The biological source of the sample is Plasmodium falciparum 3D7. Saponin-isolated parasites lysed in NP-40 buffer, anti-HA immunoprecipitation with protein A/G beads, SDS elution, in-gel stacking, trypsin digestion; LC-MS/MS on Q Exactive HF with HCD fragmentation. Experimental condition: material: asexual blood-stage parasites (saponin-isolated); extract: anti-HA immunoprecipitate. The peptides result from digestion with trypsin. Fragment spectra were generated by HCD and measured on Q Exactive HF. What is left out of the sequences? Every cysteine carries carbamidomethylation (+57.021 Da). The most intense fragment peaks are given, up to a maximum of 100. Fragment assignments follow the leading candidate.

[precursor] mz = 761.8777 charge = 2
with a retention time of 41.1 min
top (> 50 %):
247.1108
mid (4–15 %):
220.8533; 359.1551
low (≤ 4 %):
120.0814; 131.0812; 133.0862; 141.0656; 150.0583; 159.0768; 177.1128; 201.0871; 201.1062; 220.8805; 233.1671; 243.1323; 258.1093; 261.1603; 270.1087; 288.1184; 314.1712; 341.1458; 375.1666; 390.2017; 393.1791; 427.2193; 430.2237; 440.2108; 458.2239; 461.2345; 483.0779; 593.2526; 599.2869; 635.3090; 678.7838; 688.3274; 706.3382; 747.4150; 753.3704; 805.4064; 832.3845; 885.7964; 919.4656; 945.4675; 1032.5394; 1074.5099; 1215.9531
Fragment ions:
120.0814: immonium F
131.0812: a2+
141.0656: b2-H2O+
150.0583: y1+
159.0768: b2+
201.0871: internal EA
243.1323: internal LE
247.1108: y2+
261.1603: internal FL
270.1087: b3-H2O+
288.1184: b3+
314.1712: internal LEA
341.1458: b4-H2O+
359.1551: b4+
390.2017: internal FLE
393.1791: internal GSTF
440.2108: b5-H2O+
458.2239: b5+
832.3845: b9-H2O+
945.4675: b10-H2O+
1074.5099: b11-H2O+
Best candidate: GTEAVGSTFLEAIPM
Probability: 0.90
Mods: none | Elemental formula: C67H107N15O23S | Theoretical neutral mass: 1521.7385 Da | Precursor error: +1.5 ppm | Protein match: Alpha-1-antiproteinase (SERPINA1, P34955) | Location: 366-380 | Species: Bos taurus